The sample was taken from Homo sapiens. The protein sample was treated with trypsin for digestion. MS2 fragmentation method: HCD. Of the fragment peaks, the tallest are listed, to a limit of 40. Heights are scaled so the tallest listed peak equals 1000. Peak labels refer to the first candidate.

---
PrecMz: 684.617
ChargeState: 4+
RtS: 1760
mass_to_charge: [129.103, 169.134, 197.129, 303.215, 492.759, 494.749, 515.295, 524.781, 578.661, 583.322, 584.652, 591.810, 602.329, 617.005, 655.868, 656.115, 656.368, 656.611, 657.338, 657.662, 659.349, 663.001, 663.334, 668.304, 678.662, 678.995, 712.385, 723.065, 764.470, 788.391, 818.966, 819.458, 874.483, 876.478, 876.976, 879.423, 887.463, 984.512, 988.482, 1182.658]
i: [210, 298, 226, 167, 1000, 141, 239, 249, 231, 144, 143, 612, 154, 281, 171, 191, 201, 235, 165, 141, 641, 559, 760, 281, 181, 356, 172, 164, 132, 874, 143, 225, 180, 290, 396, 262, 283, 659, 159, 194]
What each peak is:
| m/z | ion |
|---|---|
| 303.215 | y2 |
| 515.295 | y4 |
| 602.329 | y5 |
| 659.349 | y6 |
| 788.391 | y7 |
| 887.463 | y8 |
| 984.512 | y9 |
| 492.759 | y9²⁺ |
| 712.385 | y14²⁺ |
| 874.483 | y17²⁺ |
| 583.322 | y17³⁺ |
| 988.482 | b9 |
| 494.749 | b9²⁺ |
| 876.478 | b17²⁺ |
| 584.652 | b17³⁺ |
| 617.005 | b18³⁺ |
| 129.103 | y1-H2O |
| 169.134 | internal PV-CO |
| 197.129 | internal PV |
| 876.976 | b17²⁺ 13C |
Proposed peptide: DPTQKPSPHPVKPLSAAPVEGSPDRK [0.90]
Modifications: none
Formula: C120H195N35O38
Calculated monoisotopic mass: 2734.4402 Da
Protein match: Rab11 family-interacting protein 5 (RAB11FIP5, Q9BXF6)
Location: 517-542
Neutral mass: 2734.439 Da
Residues whose order the peaks leave open: D1-H9, P10-K12, P13-A17, P23-D24, R25-K26